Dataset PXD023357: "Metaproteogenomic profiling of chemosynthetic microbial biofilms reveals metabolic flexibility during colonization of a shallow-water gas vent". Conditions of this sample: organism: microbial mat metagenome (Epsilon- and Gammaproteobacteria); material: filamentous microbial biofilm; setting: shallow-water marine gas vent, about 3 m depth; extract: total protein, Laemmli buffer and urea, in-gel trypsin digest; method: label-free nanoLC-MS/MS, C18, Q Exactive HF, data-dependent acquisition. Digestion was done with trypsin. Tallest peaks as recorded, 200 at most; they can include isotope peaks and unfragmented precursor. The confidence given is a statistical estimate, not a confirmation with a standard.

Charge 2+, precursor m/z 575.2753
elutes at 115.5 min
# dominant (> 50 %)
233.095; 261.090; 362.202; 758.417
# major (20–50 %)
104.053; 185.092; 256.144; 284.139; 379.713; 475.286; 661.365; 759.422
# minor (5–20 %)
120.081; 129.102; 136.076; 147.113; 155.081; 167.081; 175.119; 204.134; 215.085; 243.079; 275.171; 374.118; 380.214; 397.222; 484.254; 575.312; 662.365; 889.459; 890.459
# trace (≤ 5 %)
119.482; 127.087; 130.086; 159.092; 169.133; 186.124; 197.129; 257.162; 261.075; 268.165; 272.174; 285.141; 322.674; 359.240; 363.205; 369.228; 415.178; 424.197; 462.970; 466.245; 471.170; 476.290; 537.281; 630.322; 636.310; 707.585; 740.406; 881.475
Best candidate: EMMPWISAGK (0.99)
Mods: none; Molecular formula: C51H80N12O14S2; Monoisotopic mass: 1148.5358 Da; Intensity explained: 80%; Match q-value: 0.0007
Peaks accounted for:
y7 758.42
a2 233.10
y4 362.20
b2 261.09
y7^2 379.71
y5 475.29
PW internal 284.14
y6 661.37
immonium M 104.05
PW-CO internal 256.14
y7 13C 759.42
y8 889.46
y2 204.13
y7^2 13C 380.21
y3 275.17
y1 147.11
PWI internal 397.22
b2-H2O 243.08
y8 13C 890.46
y1-H2O 129.10
PWIS internal 484.25
y6 13C 662.37
b3-H2O 374.12
y2-H2O 186.12
immonium W 159.09
y7-H2O 740.41
y5 13C 476.29
y4 13C 363.21
MPW internal 415.18
y6-NH3^2 322.67
b4-H2O 471.17
y3-H2O 257.16
PW internal 13C 285.14
y1-NH3 130.09